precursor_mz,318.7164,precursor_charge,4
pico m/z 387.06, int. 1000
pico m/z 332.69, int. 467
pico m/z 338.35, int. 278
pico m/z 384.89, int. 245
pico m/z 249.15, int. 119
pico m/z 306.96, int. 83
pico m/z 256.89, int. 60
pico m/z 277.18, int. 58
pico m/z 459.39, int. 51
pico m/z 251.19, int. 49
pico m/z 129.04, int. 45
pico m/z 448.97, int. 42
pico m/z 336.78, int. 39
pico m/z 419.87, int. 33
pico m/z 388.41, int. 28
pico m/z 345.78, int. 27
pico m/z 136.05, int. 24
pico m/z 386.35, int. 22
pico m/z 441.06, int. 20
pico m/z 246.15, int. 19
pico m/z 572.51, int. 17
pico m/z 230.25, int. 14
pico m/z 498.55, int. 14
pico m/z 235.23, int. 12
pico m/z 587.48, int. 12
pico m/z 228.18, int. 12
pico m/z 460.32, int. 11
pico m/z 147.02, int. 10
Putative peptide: LYVKPVLALKK
Reliability: 99%
Calculated mass: 1270.8377 Da
Precursor error: -0.9 ppm
Matched intensity: 73%
Bond coverage: 7 of 10
Source protein: Phosphoribosylformylglycinamidine cyclo-ligase (purM, A6QFS9)
Position in protein: 224-234
Neutral mass: 1270.836 Da
Stretches of unproven order: P5-V6, L9-K11
What each peak is: Imm-Y (136.05), a2 (249.15), b2 (277.18), y9+++ (332.69), y7++ (384.89), y10+++ (387.06), y3 (388.41), y8++ (448.97), y4 (459.39), y4 isotope (460.32), y5 (572.51)

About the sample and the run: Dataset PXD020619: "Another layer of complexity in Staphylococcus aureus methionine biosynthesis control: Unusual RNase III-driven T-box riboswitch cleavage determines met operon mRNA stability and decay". The biological material was derived from Staphylococcus aureus subsp. aureus str. Newman. Experimental condition: strain: Newman; material: cells; medium: chemically defined medium without methionine; treatment: methionine addition after methionine deprivation; dose: 10 mM methionine. For digestion, trypsin was used. Expect fragment mass errors of up to 0.5 m/z.